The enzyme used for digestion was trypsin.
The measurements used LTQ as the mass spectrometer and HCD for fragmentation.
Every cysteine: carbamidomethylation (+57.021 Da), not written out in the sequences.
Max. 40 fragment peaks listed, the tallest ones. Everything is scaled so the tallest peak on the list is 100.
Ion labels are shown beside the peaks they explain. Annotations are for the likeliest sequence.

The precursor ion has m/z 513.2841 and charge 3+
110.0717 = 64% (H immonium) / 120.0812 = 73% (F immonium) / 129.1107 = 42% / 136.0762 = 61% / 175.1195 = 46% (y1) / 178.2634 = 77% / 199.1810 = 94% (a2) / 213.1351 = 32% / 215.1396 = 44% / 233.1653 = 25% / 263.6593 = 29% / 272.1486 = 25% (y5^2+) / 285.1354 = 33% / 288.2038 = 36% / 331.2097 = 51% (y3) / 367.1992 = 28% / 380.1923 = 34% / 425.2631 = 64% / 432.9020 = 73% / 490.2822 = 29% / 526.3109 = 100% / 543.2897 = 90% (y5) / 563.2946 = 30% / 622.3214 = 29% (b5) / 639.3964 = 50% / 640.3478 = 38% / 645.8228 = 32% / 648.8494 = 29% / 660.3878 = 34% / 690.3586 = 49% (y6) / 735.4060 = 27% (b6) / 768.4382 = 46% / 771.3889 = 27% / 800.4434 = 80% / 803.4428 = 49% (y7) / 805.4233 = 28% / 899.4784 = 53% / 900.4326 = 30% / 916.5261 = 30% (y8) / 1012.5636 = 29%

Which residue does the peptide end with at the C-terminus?
R (arginine).

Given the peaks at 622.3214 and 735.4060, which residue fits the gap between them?
A difference of 113.0846 is observed; it matches leucine or isoleucine (L/I), residue mass 113.0841.

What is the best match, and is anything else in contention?
LIEEHLLFPDGVR (0.99)
Likely interfering peptide: LEHFIMELTHLR [z=3] - y2 288.2038, b3 380.1923, y3 425.2631, y4 526.3109, y5 639.3964, b5 640.3478, y6 768.4382, b6 771.3889, y7 899.4784, b7 900.4326, y8 1012.5636